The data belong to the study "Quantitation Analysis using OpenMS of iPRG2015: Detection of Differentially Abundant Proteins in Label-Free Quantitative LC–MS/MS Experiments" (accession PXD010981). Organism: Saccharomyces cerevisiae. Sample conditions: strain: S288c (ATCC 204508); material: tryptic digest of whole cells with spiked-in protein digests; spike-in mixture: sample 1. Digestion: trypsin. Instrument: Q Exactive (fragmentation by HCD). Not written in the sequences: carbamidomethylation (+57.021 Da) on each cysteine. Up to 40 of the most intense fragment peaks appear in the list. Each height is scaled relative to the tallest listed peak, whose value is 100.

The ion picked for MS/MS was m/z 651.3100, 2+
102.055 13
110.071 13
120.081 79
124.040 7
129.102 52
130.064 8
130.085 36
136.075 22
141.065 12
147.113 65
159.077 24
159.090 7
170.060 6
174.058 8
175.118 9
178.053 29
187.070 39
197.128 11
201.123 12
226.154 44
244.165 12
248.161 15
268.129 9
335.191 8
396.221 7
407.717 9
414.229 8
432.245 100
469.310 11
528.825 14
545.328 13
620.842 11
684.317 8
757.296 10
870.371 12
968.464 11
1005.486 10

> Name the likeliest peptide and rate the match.
GEFDNGHLPSTK
How sure: firm
Competing matches: none close

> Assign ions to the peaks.
102.055 imm. E; 110.071 imm. H; 120.081 imm. F; 129.102 y1-H2O+; 130.085 y1-NH3+; 147.113 y1+; 159.077 a2+; 187.070 b2+; 248.161 y2+; 335.191 y3+; 414.229 y4-H2O+; 432.245 y4+; 545.328 y5+; 757.296 b7+; 870.371 b8+; 968.464 y9+

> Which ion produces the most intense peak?
You are looking at y4+ at m/z 432.245, which corresponds to the last 4 residues (PSTK), charge 1+.

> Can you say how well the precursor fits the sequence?
m/z (calc) = 651.3097; error = +0.5 ppm.

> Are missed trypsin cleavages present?
None present.